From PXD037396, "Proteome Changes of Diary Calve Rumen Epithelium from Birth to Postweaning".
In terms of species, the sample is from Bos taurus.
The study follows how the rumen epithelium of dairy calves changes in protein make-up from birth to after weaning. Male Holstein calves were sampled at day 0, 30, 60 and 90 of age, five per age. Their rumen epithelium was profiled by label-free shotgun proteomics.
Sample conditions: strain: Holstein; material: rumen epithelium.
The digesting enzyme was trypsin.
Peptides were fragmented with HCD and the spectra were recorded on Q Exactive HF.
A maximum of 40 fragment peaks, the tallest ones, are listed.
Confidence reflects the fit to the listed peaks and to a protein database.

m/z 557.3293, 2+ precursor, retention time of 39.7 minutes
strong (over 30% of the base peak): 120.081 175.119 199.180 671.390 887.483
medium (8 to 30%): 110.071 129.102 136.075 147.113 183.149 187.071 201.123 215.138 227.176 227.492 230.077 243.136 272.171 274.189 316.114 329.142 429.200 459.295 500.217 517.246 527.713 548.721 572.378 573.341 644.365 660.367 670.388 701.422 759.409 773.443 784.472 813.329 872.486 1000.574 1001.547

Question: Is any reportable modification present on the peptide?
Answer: No modifications to list.

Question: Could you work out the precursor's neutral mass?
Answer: 1112.644 Da, calculated as (m/z − 1.00728) × 2.

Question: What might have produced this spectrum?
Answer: LIGEELAQLK
Conf.: confident, 99%
Next best: nothing close

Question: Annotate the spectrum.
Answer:
147.113,y(1) +K
459.295,y(4) +AQL
572.378,y(5) +L
701.422,y(6) +E
887.483,y(8) +GE
1000.574,y(9) +I
227.176,b(2) +LI
129.102,y(1)-H2O
199.180,a(2)
316.114,internal-GEE
429.200,internal-IGEE

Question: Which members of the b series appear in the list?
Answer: b2.

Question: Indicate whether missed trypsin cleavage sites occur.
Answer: None present.

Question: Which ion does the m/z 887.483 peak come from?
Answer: The peak at m/z 887.483 belongs to y(8), i.e. the last 8 residues (GEELAQLK), charge 1+.